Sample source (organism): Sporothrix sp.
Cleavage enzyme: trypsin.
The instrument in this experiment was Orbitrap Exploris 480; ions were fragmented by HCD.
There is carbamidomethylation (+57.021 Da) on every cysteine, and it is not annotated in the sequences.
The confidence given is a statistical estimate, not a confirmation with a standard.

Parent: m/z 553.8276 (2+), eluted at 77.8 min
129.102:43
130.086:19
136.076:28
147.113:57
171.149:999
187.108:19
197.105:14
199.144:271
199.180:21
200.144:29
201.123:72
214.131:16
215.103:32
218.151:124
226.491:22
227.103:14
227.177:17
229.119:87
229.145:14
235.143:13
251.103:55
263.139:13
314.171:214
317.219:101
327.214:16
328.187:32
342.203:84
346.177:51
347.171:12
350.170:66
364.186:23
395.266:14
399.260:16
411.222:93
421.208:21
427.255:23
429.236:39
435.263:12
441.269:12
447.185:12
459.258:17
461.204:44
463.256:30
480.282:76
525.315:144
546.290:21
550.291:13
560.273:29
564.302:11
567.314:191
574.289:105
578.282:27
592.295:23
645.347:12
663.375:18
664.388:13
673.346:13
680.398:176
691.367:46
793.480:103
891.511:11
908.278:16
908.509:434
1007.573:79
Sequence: VVDLISYVAK
Estimated confidence: firm, 99%
Other contenders: -
Formula: C52H87N11O15
Precursor error: +2.1 ppm
Share of listed intensity explained: 82%
Bond coverage: 9 of 9
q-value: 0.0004
Residues whose order the peaks leave open: none
Fragment assignments: {"y1 +K": 147.113, "y2 +A": 218.151, "y3 +V": 317.219, "y4 +Y": 480.282, "y5 +S": 567.314, "y6 +I": 680.398, "y7 +L": 793.480, "y8 +D": 908.509, "y9 +V": 1007.573, "b2 +VV": 199.144, "b3 +D": 314.171, "b4 +L": 427.255, "y1-H2O": 129.102, "y1-NH3": 130.086, "y2-NH3": 201.123, "y4-NH3": 463.256, "y5-NH3": 550.291, "y6-NH3": 663.375, "a2": 171.149, "a4": 399.260, "internal VD-CO": 187.108, "internal LI-CO": 199.180, "internal VD": 215.103, "internal LI": 227.177, "internal DL": 229.119, "internal YV-CO": 235.143, "internal SY": 251.103, "internal YV": 263.139, "internal VDL": 328.187, "internal DLI": 342.203, "internal ISY-H2O": 346.177, "internal SYV": 350.170, "internal ISY": 364.186, "internal SYVA": 421.208, "internal DLIS": 429.236, "internal VDLI": 441.269, "imm(Y)": 136.076}